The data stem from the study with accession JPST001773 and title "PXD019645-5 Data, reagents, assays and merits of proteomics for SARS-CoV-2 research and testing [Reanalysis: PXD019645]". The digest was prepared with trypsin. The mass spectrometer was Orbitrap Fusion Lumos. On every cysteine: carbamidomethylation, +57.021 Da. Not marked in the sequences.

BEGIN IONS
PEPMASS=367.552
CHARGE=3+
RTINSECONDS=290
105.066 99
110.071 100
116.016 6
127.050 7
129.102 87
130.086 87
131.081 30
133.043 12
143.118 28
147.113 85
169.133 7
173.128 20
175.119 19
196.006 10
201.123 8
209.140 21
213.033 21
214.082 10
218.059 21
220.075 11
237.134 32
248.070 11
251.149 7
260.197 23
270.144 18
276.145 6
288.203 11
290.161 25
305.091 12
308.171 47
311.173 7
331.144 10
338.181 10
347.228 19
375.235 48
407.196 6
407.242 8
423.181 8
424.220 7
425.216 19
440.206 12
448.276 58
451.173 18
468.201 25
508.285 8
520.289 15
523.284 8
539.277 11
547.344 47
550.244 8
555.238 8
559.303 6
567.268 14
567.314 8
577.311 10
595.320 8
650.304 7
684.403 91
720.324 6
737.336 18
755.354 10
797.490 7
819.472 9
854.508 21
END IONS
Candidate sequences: {"LKQENLSLR": "90%"}
Formula: C47H85N15O15 | Calculated mass: 1099.6350 Da | Cleavages seen: 3 of 8 | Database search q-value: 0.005 | Observed mass: 1099.634 Da | Residues whose order the peaks leave open: L1-L6
Fragment ions: 175.119 [y1], 288.203 [y2], 375.235 [y3], 595.320 [b5-H2O]